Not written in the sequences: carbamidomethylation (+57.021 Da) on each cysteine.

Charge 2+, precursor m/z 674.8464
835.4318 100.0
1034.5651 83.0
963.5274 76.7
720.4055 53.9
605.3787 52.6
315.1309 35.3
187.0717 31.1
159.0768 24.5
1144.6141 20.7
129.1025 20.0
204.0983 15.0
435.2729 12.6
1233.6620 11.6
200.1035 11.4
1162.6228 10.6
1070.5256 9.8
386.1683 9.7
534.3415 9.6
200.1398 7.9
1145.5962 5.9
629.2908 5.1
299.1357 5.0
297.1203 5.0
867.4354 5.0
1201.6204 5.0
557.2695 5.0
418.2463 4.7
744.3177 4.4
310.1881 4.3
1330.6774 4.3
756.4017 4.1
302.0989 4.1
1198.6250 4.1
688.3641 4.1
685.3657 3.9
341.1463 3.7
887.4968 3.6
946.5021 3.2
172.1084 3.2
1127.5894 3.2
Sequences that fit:
- DAQAKDDAVRLF - 99%
Modifications: none; Elemental formula: C58H93N17O20; Explained intensity: 87%; Bonds covered: 10 of 11; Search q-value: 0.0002; Source protein: Annexin (nex-1, G5EEA8); Location: 166-177; Measured neutral mass: 1347.678 Da; Order not shown by the fragments: L11-F12
Fragment assignments:
835.43  y7
1034.57  y9
963.53  y8
720.41  y6
605.38  y5
315.13  b3
187.07  b2
159.08  a2
1144.61  y10-H2O
435.27  y3
1233.66  y11
200.10  int. AQ
1162.62  y10
1070.53  b10
386.17  b4
534.34  y4
200.14  int. AK
1145.60  y10-NH3
629.29  b6
297.12  b3-H2O
418.25  y3-NH3
744.32  b7
302.10  int. DDA
946.50  y8-NH3
172.11  int. AQ-CO

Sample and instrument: Organism(s): Caenorhabditis elegans. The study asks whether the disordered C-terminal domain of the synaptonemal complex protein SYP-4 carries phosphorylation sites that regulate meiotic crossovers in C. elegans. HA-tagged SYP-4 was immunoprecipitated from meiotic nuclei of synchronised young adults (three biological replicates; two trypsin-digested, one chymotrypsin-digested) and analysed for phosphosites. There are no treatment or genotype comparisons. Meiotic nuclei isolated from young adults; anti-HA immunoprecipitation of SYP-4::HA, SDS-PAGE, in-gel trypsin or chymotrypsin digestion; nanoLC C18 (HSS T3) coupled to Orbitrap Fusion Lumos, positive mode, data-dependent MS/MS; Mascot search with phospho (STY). Conditions of this sample: strain: syp-4::ha(ie29); gfp::cosa-1(meIs8); genotype: HA-tagged SYP-4, GFP-tagged COSA-1; material: meiotic nuclei from germline; time: young adult (48 hours after L1); medium: peptone-enriched nematode growth medium with E. coli OP50; treatment: bait: anti-HA antibody (SYP-4::HA); extract: anti-HA immunoprecipitation, in-gel digestion. The digestion used chymotrypsin.